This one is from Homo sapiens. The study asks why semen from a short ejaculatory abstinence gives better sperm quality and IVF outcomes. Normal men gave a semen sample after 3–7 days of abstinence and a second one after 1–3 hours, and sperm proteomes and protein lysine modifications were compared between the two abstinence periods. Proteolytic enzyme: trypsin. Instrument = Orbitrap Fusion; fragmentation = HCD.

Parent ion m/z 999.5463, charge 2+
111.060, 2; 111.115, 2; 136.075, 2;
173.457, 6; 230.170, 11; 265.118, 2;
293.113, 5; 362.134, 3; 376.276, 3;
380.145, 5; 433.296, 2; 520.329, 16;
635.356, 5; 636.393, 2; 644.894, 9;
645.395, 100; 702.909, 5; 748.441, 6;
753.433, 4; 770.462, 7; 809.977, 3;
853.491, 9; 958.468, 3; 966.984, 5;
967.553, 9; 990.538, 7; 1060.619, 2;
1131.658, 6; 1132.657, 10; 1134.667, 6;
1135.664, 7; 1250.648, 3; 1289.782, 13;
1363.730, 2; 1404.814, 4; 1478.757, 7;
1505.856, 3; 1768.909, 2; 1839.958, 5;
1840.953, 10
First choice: YESLTDPSK[TMT6plex]LDSGK[TMT6plex]
Confidence: 99%
PTMs: a TMT 6/10/11-plex tag on K9 and a TMT 6/10/11-plex tag on K14 | Molecular formula: C82[13C]8H146N18[15N]2O30 | Monoisotopic mass: 1997.0723 Da | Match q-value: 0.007 | Observed mass: 1997.078 Da | Order taken from the database: Y1-E2, P7-K9
Identified fragments:
* 645.395 = y8++
* 520.329 = y3
* 1289.782 = y8
* 230.170 = tag ion
* 853.491 = y12++
* 990.538 = p-H2O++
* 1478.757 = b11
* 770.462 = internal PSK[TMT6plex]LD
* 748.441 = y5
* 380.145 = b3
* 293.113 = b2
* 702.909 = y9++
* 635.356 = y4
* 753.433 = y10++
* 1404.814 = y9
* 1505.856 = y10
* 362.134 = b3-H2O
* 1250.648 = b9
* 376.276 = y1
* 809.977 = y11++
* 636.393 = y8-H2O++
* 136.075 = imm(Y)
* 1363.730 = b10
* 265.118 = a2
* 433.296 = y2